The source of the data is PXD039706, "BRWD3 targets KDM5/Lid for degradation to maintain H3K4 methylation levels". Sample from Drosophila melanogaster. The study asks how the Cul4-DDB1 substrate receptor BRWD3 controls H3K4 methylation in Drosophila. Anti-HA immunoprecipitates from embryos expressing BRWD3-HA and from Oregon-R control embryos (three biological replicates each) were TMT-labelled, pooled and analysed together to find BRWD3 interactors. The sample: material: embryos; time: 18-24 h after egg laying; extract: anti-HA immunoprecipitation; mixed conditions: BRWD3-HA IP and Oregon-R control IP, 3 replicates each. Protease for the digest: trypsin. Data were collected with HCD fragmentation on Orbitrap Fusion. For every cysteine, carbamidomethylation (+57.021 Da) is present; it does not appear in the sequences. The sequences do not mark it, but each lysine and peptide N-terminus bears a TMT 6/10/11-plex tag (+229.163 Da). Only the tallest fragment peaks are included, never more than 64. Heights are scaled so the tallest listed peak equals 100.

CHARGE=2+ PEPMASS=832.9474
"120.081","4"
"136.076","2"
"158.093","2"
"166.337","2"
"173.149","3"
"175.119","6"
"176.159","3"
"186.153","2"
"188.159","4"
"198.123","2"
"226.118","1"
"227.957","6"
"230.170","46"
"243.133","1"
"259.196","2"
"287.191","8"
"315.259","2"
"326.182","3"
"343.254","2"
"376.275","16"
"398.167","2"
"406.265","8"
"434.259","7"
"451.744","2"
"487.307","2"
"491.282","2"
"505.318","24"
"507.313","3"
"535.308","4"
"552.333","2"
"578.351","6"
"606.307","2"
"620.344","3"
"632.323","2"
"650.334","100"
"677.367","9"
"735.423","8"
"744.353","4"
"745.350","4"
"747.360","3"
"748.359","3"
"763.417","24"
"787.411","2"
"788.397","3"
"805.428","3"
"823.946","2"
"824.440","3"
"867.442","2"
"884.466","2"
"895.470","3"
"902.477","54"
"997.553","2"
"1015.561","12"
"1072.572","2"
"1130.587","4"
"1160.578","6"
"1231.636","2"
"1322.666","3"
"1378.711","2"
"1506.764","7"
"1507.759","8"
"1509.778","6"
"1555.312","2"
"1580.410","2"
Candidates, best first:
#1 GFTDIPQGDEK (very high)
Chemical formula: C68[13C]8H119N15[15N]2O24
Monoisotopic mass: 1663.8823 Da
Error: -1.2 ppm
Explained intensity: 79%
Backbone bonds with an ion: 10 of 10
Order not fixed by the main ion series: none
Identified fragments:
"120.081","4" imm(F)
"136.076","2" ?
"158.093","2" ?
"166.337","2" ?
"173.149","3" ?
"175.119","6" ?
"176.159","3" ?
"186.153","2" ?
"188.159","4" ?
"198.123","2" PQ-CO internal
"226.118","1" PQ internal
"227.957","6" ?
"230.170","46" intact tag
"243.133","1" ?
"259.196","2" a1
"287.191","8" b1
"315.259","2" ?
"326.182","3" ?
"343.254","2" ?
"376.275","16" y1
"398.167","2" PQGD internal
"406.265","8" a2
"434.259","7" b2
"451.744","2" y6++
"487.307","2" y2-H2O
"491.282","2" ?
"505.318","24" y2
"507.313","3" a3
"535.308","4" b3
"552.333","2" ?
"578.351","6" ?
"606.307","2" ?
"620.344","3" y3
"632.323","2" b4-H2O
"650.334","100" b4
"677.367","9" y4
"735.423","8" a5
"744.353","4" ?
"745.350","4" ?
"747.360","3" ?
"748.359","3" ?
"763.417","24" b5
"787.411","2" y5-H2O
"788.397","3" y5-NH3
"805.428","3" y5
"823.946","2" p-H2O++
"824.440","3" p-NH3++
"867.442","2" ?
"884.466","2" y6-H2O
"895.470","3" ?
"902.477","54" y6
"997.553","2" y7-H2O
"1015.561","12" y7
"1072.572","2" ?
"1130.587","4" y8
"1160.578","6" b9
"1231.636","2" y9
"1322.666","3" ?
"1378.711","2" y10
"1506.764","7" ?
"1507.759","8" ?
"1509.778","6" ?
"1555.312","2" ?
"1580.410","2" ?